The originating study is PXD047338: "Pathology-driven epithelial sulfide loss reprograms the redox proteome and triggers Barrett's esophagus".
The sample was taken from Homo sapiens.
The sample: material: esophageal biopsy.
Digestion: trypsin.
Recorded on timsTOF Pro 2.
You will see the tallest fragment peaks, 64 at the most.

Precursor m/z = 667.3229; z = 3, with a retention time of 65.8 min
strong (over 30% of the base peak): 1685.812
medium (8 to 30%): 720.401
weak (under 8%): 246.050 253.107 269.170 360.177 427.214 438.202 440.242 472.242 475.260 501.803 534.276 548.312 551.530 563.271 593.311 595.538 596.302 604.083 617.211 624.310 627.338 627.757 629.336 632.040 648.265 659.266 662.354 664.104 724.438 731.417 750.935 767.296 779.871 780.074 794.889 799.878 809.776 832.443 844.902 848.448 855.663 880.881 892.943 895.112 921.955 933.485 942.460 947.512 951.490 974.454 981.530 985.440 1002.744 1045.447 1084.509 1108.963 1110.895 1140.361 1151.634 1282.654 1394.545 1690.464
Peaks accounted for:
m/z 799.878: y13 2+
m/z 1685.812: y14
m/z 974.454: b8
Candidates:
- INSSWEKETPGERSHSR, tentative, 60%
Measured neutral mass: 1998.947 Da